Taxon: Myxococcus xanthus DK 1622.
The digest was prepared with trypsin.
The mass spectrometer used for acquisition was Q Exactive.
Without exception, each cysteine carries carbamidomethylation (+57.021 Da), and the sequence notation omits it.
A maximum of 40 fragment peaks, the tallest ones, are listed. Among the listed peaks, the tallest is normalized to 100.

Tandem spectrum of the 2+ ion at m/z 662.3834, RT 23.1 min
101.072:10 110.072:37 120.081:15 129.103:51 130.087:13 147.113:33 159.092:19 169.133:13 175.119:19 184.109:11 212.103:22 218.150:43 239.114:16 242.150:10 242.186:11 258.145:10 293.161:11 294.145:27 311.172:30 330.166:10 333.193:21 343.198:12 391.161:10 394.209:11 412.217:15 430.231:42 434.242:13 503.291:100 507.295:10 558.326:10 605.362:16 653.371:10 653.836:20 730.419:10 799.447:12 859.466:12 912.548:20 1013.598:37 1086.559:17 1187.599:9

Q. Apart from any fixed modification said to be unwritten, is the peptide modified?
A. No, nothing to report.

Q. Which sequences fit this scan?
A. NPVTLQLKPDAK
Reliability: 0.99

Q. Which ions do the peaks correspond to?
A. 147.11 -> y1; 218.15 -> y2; 430.23 -> y4; 558.33 -> y5; 912.55 -> y8; 1013.60 -> y9; 605.36 -> y11(2+); 212.10 -> b2; 311.17 -> b3; 412.22 -> b4; 129.10 -> y1-H2O; 130.09 -> y1-NH3; 293.16 -> b3-H2O; 294.15 -> b3-NH3; 394.21 -> b4-H2O; 184.11 -> a2; 242.15 -> internal-LQ; 242.19 -> internal-LK; 343.20 -> internal-TLQ; 101.07 -> imm(Q)

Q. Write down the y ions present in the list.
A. y1, y2, y4, y5, y8, y9 and y11.